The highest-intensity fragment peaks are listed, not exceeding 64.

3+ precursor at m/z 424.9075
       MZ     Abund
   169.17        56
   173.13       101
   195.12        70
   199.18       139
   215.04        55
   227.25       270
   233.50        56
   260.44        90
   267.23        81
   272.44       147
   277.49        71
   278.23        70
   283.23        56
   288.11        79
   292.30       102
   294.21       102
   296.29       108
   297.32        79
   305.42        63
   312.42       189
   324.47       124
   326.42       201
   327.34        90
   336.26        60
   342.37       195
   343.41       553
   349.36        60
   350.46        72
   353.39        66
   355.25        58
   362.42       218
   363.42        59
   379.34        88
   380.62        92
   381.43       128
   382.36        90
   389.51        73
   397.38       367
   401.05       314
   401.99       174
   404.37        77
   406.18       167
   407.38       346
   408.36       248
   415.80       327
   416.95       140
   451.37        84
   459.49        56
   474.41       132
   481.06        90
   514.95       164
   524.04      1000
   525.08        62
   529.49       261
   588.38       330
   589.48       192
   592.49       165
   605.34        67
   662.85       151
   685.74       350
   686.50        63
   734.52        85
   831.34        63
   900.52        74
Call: unidentified
Precursor neutral mass: 1271.701 Da

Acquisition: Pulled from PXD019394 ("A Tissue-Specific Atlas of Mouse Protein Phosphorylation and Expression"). The sample was sourced from Mus musculus. Conditions of this sample: run type: fraction series; material: brain; extract: whole proteome, in-gel tryptic digest; fraction: 12. Digestion enzyme: trypsin. Note that the data were acquired on LTQ Orbitrap with CID fragmentation. Fragment tolerance: 0.5 m/z.